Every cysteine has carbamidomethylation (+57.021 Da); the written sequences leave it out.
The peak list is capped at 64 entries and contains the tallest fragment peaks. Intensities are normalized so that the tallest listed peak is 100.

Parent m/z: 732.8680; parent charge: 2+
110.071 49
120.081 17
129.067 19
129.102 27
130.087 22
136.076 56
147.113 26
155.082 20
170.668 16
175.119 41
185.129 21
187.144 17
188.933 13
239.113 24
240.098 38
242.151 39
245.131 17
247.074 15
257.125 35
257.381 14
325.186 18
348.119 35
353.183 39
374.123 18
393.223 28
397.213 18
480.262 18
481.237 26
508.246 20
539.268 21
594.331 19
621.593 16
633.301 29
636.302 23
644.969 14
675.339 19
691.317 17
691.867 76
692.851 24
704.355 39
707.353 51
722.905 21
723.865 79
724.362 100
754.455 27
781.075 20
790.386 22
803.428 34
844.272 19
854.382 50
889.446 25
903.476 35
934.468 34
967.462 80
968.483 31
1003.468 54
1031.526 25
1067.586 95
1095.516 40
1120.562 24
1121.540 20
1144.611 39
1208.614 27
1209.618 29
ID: QQLQLM[+15.9949]AQDAFR
P(correct): 99%
Theoretical neutral mass: 1463.7191 Da | Precursor mass error: +1.6 ppm | Share of listed intensity explained: 44% | Cleavages seen: 9 of 11
Assigned peaks:
p-NH3++: 724.362
y8: 967.462
p-H2O++: 723.865
y6: 707.353
y7: 854.382
y1: 175.119
y9: 1095.516
y10-CH4SO: 1144.611
b3-NH3: 353.183
b2-NH3: 240.098
b2: 257.125
y10 iso1: 1209.618
y3: 393.223
y10: 1208.614
b4-NH3: 481.237
y9-CH4SO: 1031.526
b2-H2O: 239.113
y5: 636.302
y7-CH4SO: 790.386
y9-H2O++: 539.268
y4: 508.246
b5-NH3: 594.331
b4-H2O: 480.262
immonium F: 120.081

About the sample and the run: Derived from Homo sapiens. Sample details: material: cell lysate affinity pull-down. Enzyme: trypsin. The fragmentation method was HCD, and the measurements were made on Q Exactive Plus.